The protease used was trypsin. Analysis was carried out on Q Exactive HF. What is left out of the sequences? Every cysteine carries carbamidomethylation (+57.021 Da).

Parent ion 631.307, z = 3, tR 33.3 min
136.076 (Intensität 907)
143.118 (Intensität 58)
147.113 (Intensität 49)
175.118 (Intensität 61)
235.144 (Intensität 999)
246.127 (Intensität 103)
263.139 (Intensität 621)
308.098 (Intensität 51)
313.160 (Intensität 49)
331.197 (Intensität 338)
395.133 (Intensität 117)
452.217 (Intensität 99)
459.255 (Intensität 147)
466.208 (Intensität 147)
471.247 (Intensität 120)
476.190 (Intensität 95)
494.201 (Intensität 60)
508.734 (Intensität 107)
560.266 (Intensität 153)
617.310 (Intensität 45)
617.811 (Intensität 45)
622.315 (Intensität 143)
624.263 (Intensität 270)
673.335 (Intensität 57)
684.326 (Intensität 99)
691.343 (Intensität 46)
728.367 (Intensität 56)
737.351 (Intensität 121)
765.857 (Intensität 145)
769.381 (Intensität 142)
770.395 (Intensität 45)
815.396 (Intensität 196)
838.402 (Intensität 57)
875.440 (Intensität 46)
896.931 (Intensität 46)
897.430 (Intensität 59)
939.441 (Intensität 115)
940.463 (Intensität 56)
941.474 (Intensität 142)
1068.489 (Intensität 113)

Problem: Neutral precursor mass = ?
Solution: Using (m/z − 1.00728) × 3, the mass is 1890.899 Da.

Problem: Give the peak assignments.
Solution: y1 = 147.11, y4 = 452.22, y6 = 624.26, y7 = 737.35, y8 = 838.40, y9 = 939.44, y10 = 1068.49, y13^2+ = 684.33, y14^2+ = 765.86, y15^2+ = 815.40, y16^2+ = 896.93, b2 = 263.14, y6-64 = 560.27, a2 = 235.14, Imm-Y = 136.08, y16^2+ isotope = 897.43

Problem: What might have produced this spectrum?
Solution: VYVYNGKETTLGDM[+15.9949]TGK (secure, 99%)

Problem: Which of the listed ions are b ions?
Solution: b2.

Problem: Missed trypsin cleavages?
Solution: Missed cleavage count: 1; located after K7.

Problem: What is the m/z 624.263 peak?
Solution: Ion: y6. m/z: 624.263. Corresponds to the last 6 residues (GDMTGK), charge 1+.

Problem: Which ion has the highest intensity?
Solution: You are looking at a2 at m/z 235.144, which corresponds to the first 2 residues (VY), charge 1+, minus CO.